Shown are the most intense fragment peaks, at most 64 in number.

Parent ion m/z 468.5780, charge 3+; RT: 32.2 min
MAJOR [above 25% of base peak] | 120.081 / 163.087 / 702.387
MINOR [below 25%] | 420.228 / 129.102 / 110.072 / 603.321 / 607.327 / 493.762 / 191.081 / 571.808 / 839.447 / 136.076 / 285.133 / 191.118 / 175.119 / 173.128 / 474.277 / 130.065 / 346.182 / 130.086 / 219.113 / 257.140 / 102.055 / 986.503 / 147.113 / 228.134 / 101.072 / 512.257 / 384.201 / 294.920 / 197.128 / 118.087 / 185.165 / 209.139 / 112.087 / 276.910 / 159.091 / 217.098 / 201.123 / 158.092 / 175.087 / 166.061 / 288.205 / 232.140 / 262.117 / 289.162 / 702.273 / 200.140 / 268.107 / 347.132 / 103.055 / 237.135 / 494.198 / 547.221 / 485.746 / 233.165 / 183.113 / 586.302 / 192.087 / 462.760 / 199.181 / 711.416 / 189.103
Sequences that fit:
- (carb)-FAGVFHVEKNGR	near certain, 99%
Calculated mass: 1402.7106 Da | Taxon: Homo sapiens | Neutral mass: 1402.712 Da
Explained peaks: imm(E) 102.055; imm(H) 110.072; imm(R-NH3) 112.087; imm(F) 120.081; y1-NH3 158.092; a1 163.087; y1 175.119; b1 191.081; b1 M+1 192.087; internal HV-CO 209.139; internal AGV 228.134; y2 232.140; internal HV 237.135; internal FH-CO 257.140; b2 262.117; internal FH 285.133; y3 346.182; internal VFH 384.201; y7²⁺ 420.228; y4 474.277; y8²⁺ 493.762; y10²⁺ 571.808; y5 603.321; y11²⁺ 607.327; y6 702.387; y7 839.447

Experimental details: Species of origin: Homo sapiens. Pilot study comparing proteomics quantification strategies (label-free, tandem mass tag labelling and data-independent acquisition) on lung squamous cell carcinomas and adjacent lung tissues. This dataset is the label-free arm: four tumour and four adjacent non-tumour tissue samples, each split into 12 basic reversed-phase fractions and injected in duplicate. Sample conditions: material: lung tissue; clinical group: lung squamous cell carcinoma tumor; method: label-free LC-MS/MS, Q Exactive, basic reversed-phase fractionation; fraction: bRPLC fraction 03. Digestion: trypsin. Fragmentation was done with HCD.